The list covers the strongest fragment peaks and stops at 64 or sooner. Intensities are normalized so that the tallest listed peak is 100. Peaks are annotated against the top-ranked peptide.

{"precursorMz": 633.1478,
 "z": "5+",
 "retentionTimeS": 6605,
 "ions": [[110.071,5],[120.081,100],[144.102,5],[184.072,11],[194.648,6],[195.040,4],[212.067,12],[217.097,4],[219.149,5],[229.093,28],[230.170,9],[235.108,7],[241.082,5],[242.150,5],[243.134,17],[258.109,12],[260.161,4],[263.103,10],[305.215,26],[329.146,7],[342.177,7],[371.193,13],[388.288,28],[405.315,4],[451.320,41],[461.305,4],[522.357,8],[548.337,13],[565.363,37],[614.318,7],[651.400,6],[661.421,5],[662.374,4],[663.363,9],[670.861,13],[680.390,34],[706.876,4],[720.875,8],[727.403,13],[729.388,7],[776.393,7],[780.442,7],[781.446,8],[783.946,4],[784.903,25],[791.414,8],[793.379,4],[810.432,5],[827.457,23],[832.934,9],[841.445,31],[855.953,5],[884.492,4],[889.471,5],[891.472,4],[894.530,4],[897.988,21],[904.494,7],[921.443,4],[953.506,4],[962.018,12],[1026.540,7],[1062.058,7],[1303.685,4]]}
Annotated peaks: 451.320 -> y(1)+ +K(tmtpro); 565.363 -> y(2)+ +N; 680.390 -> y(3)+ +D; 827.457 -> y(4)+ +F; 229.093 -> b(2)+ +NN; 342.177 -> b(3)+ +I; 1303.685 -> b(9)+; 720.875 -> b(10)++ +H; 784.903 -> b(11)++ +Q; 841.445 -> b(12)++ +L; 897.988 -> b(13)++ +I; 962.018 -> b(14)++ +Q; 1026.540 -> b(15)++ +E; 1062.058 -> b(16)++ +A; 548.337 -> y(2)-NH3+; 662.374 -> y(3)-H2O+; 663.363 -> y(3)-NH3+; 810.432 -> y(4)-NH3+; 212.067 -> b(2)-NH3+; 776.393 -> b(11)-NH3++; 832.934 -> b(12)-NH3++; 889.471 -> b(13)-NH3++; 953.506 -> b(14)-NH3++; 235.108 -> FD-CO internal; 242.150 -> QL internal; 243.134 -> LE internal; 258.109 -> QE internal; 263.103 -> FD internal; 329.146 -> QEA internal; 371.193 -> IQE internal; 661.421 -> IDK(tmtpro) internal; 110.071 -> immonium H; 120.081 -> immonium F; 305.215 -> tag ion
Proposed peptide: NNIDK(tmtpro)LEGDHQLIQEALVFDNK(tmtpro) (secure)
PTMs: a TMTpro tag on K5 and a TMTpro tag on K22 | Formula: C127[13C]14H227N33[15N]4O44 | Calculated monoisotopic mass: 3160.7014 Da | Matched intensity: 73% | Cleavages seen: 14 of 21 | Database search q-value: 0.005 | Protein's organism: Homo sapiens | Order not shown by the fragments: D4-D9, L17-V18

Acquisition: The material is from Homo sapiens. Digest: trypsin. Spectra were acquired by HCD fragmentation; the instrument was Orbitrap Exploris 480.